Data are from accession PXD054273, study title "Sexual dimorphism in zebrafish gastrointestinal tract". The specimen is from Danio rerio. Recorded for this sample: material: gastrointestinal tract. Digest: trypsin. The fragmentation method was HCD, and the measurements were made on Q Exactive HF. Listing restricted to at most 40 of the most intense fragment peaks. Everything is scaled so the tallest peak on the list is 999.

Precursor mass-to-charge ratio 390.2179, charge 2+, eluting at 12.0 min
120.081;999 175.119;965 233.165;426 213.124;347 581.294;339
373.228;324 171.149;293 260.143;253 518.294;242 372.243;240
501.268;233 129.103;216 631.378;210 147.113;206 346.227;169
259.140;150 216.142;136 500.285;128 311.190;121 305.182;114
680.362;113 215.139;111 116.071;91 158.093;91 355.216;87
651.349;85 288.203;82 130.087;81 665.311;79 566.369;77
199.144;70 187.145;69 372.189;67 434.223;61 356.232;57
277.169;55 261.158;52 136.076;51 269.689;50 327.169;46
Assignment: VVFEGTK, 0.99
Modified residues: none; Calculated monoisotopic mass: 778.4225 Da; Mass error: -1.6 ppm; From protein: Meprin A subunit (mep1bb, E7FDT4); Measured neutral mass: 778.421 Da; Order not shown by the fragments: G5-T6
Fragment assignments: imm(F) (120.08) | y(1)-H2O (129.10) | y(1)-NH3 (130.09) | y(1) (147.11) | a(2) (171.15) | b(2) (199.14) | y(3) (305.18) | y(4) (434.22) | y(5) (581.29) | y(6) (680.36)